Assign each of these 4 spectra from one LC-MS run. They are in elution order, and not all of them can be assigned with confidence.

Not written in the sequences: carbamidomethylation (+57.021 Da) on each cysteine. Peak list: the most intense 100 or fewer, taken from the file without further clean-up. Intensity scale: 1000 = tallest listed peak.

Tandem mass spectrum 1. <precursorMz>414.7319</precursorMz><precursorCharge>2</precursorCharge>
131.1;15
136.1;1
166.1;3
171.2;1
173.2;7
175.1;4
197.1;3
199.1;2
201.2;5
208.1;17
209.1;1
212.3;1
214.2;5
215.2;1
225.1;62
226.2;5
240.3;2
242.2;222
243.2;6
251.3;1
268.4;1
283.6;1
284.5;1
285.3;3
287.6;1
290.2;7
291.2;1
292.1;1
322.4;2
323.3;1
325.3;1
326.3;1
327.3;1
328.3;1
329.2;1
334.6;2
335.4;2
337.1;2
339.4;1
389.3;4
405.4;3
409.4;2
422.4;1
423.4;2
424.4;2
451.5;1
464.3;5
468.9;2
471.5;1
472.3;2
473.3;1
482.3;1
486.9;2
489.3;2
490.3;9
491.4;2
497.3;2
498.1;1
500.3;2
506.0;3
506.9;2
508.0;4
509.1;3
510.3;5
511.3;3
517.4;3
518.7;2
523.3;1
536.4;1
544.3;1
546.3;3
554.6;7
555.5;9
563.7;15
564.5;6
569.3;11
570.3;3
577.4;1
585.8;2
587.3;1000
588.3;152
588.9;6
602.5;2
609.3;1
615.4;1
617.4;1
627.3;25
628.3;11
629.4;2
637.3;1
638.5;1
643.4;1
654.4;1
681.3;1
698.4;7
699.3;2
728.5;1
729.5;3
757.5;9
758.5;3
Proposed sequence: IQPTVDR
Confidence: possible, 60%
Not ruled out: none
Explained peaks: 587.3 = y5 | 242.2 = b2 | 225.1 = b2-NH3 | 588.3 = y5 M+1

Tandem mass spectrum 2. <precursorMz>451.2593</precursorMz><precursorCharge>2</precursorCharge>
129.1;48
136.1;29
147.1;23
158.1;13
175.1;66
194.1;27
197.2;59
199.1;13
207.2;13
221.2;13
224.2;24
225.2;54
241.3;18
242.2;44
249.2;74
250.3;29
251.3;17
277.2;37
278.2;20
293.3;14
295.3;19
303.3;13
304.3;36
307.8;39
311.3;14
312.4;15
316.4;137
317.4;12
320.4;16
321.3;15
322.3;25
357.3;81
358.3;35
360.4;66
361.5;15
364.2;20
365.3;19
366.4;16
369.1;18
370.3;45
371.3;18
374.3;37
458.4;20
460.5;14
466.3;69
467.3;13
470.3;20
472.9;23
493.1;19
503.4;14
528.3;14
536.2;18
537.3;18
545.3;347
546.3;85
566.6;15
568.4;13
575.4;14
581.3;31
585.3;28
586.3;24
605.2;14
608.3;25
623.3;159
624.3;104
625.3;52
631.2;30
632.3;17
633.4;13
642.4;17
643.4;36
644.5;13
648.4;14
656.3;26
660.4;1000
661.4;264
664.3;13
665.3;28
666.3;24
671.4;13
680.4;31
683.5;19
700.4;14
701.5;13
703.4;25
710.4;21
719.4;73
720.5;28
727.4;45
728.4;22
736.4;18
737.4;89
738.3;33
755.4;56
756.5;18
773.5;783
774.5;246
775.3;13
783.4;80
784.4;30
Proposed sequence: KLDLQER
Confidence: confident, 99%
Not ruled out: none
Explained peaks: 175.1 = y1 | 304.3 = y2 | 545.3 = y4 | 660.4 = y5 | 773.5 = y6 | 242.2 = b2 | 357.3 = b3 | 470.3 = b4 | 727.4 = b6 | 643.4 = y5-NH3 | 755.4 = y6-H2O | 224.2 = b2-H2O | 225.2 = b2-NH3 | 581.3 = b5-NH3 | 710.4 = b6-NH3 | 546.3 = y4 M+1 | 644.5 = y5-NH3 M+1 | 661.4 = y5 M+1 | 728.4 = b6 M+1 | 774.5 = y6 M+1

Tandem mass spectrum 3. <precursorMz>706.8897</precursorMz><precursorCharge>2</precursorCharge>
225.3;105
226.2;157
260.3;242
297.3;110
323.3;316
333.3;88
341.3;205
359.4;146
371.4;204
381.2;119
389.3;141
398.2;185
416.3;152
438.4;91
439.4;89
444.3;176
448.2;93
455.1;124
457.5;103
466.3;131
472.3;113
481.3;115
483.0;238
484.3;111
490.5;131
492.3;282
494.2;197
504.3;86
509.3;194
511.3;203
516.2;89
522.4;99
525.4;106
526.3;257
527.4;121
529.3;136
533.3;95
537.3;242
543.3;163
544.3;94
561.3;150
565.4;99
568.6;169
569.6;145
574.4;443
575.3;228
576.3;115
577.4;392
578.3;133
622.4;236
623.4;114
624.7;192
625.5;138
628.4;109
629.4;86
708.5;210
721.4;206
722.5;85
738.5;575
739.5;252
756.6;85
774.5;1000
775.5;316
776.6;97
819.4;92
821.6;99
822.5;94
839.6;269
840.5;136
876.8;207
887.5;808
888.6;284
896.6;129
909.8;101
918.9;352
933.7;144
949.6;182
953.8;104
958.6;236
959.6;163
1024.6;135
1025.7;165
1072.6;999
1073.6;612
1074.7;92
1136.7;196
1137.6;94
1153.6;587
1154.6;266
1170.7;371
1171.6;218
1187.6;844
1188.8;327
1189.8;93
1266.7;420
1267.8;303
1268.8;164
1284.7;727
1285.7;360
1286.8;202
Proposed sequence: KPDNALVTGQELK
Confidence: confident, 99%
Not ruled out: none
Explained peaks: 260.3 = y2 | 389.3 = y3 | 574.4 = y5 | 774.5 = y7 | 887.5 = y8 | 444.3 = y8^2 | 958.6 = y9 | 1072.6 = y10 | 1187.6 = y11 | 1284.7 = y12 | 226.2 = b2 | 341.3 = b3 | 526.3 = b5 | 738.5 = b7 | 839.6 = b8 | 896.6 = b9 | 1024.6 = b10 | 1153.6 = b11 | 577.4 = b11^2 | 1266.7 = b12 | 1170.7 = y11-NH3 | 323.3 = b3-H2O | 509.3 = b5-NH3 | 622.4 = b6-NH3 | 721.4 = b7-NH3 | 821.6 = b8-H2O | 527.4 = b5 M+1 | 623.4 = b6-NH3 M+1 | 722.5 = b7-NH3 M+1 | 739.5 = b7 M+1 | 775.5 = y7 M+1 | 840.5 = b8 M+1 | 888.6 = y8 M+1 | 959.6 = y9 M+1 | 1073.6 = y10 M+1 | 1154.6 = b11 M+1 | 1171.6 = y11-NH3 M+1 | 1188.8 = y11 M+1 | 1267.8 = b12 M+1 | 1285.7 = y12 M+1

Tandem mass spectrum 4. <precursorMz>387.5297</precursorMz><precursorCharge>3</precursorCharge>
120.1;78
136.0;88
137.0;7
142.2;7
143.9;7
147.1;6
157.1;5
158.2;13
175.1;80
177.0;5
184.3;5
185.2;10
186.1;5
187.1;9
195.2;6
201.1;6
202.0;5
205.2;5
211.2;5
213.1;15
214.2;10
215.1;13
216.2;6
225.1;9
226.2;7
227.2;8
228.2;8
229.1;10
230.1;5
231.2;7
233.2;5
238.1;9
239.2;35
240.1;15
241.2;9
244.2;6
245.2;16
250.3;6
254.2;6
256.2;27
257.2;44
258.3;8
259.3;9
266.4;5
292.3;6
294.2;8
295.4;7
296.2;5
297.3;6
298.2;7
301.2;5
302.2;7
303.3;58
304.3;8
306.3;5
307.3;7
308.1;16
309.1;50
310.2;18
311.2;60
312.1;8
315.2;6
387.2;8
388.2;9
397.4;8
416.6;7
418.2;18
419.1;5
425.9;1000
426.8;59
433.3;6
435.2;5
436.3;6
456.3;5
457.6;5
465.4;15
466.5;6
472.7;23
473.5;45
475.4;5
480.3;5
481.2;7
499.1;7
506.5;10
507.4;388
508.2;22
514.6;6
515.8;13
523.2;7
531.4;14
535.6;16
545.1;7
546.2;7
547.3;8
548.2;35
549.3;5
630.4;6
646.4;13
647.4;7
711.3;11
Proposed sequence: FYGFDIDKR
Confidence: confident, 99%
Not ruled out: none
Explained peaks: 175.1 = y1 | 303.3 = y2 | 425.9 = y7^2 | 507.4 = y8^2 | 311.2 = b2 | 257.2 = y4-H2O^2 | 136.0 = immonium Y

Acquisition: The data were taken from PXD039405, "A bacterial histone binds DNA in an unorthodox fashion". Sample conditions: organism: Bdellovibrio bacteriovorus; material: cells; extract: sucrose gradient top fraction (soluble cytosolic proteins); method: LTQ Orbitrap Velos, CID, 120 min stepped gradient. The digestion used trypsin. Fragmented by CID. Fragment masses are of low resolution, good to about 0.5 m/z.